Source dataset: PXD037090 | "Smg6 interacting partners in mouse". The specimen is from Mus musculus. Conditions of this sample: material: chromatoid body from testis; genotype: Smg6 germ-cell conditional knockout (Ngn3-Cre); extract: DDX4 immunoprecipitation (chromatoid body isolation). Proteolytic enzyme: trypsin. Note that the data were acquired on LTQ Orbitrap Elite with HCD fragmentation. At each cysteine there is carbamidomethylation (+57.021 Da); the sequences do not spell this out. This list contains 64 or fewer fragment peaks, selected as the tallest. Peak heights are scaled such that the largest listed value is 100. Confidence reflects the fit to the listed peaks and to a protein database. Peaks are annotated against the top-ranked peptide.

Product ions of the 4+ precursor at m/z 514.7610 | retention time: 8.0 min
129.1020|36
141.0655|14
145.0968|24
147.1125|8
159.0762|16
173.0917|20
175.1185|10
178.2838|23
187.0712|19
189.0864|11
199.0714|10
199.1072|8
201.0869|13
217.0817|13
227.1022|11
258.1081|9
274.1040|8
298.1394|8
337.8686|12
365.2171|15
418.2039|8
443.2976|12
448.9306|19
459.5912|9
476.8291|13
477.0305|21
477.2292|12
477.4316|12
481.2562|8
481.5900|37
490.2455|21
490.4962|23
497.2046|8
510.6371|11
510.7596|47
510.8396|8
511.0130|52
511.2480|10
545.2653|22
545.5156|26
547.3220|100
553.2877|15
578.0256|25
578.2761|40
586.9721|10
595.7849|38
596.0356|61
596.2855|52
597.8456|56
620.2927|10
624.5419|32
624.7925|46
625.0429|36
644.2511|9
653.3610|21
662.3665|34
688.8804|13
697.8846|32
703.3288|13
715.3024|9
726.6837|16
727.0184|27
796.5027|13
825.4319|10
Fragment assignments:
129.1020,y1-H2O
145.0968,a2
147.1125,y1
173.0917,b2
274.1040,int SEG
298.1394,int PEA
365.2171,y10+++
443.2976,y4
547.3220,y10++
597.8456,y11++
644.2511,b7-H2O
653.3610,y12-H2O++
662.3665,y12++
688.8804,y13-H2O++
697.8846,y13++
796.5027,y7
825.4319,y16-H2O++
Top hit: TASEGSEAETPEAPKQPAKK [0.90]
Mass error: +1.4 ppm; Explained intensity: 30%; Bonds covered: 8 of 19; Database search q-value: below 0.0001; Source protein: La-related protein 7 (Larp7, Q05CL8); Stretches of unproven order: T1-A2, S3-E7, P11-A13, P14-Q16, P17-K19